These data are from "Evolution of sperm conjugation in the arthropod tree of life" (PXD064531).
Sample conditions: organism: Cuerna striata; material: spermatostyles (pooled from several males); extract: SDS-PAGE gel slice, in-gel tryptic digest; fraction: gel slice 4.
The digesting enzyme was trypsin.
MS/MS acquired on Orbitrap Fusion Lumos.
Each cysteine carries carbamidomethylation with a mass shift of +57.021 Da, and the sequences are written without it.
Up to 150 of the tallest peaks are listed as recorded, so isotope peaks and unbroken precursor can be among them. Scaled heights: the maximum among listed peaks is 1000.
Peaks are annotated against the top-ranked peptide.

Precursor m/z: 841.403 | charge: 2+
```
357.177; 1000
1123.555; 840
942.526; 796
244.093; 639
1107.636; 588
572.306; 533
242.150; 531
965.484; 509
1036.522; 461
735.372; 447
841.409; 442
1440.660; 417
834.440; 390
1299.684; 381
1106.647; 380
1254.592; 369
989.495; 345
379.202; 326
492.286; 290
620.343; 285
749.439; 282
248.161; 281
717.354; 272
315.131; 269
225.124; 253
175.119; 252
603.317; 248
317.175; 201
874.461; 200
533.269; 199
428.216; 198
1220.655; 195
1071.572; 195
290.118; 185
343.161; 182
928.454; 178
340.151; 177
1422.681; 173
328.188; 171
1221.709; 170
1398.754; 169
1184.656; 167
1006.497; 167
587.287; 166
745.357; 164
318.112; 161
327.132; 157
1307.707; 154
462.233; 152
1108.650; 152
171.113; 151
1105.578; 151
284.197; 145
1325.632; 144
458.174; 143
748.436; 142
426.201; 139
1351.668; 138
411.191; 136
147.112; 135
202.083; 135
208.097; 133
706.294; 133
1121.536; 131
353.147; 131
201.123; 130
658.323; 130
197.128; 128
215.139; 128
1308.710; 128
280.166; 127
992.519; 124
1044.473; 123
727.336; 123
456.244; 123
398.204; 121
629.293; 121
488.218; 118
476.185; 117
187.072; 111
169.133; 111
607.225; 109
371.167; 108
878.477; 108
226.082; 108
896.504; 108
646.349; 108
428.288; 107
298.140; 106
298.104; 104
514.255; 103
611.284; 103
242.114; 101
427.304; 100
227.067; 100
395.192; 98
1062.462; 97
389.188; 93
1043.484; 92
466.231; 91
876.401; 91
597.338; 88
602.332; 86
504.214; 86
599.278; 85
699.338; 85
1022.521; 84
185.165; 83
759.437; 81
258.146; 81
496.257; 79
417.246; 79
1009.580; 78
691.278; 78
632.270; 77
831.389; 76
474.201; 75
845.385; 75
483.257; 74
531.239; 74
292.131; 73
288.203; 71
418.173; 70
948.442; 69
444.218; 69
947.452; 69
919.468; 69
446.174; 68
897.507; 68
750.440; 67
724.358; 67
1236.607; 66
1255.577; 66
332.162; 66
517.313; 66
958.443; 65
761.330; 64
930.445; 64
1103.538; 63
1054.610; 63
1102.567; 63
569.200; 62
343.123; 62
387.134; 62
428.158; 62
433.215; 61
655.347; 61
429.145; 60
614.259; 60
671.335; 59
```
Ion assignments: y1 at 147.11; b2-NH3 at 225.12; b2 at 242.15; y2 at 248.16; internal AMS at 290.12; internal QDA at 315.13; internal DAM at 318.11; b3-NH3 at 340.15; internal VDQ at 343.16; b3 at 357.18; y3 at 379.20; internal SAMV at 389.19; b4-NH3 at 411.19; b4 at 428.22; internal QDAM at 446.17; internal VDQL at 456.24; internal MVDQ at 474.20; internal DQLM at 488.22; y4 at 492.29; y5-H2O at 602.33; y5-NH3 at 603.32; y5 at 620.34; y6-H2O at 717.35; y6 at 735.37; y7 at 834.44; precursor^2 at 841.41; y8 at 965.48; y9 at 1036.52; b10 at 1062.46; y10 at 1123.56; y11 at 1254.59; y12 at 1325.63; y13 at 1440.66
Possible peptides:
1) LQDAMSAMVDQLMTK (prob. 99%)
Modifications: none
Formula: C69H120N18O24S3
Calculated mass: 1680.7885 Da
Share of listed intensity explained: 38%
Stretches of unproven order: L1-Q2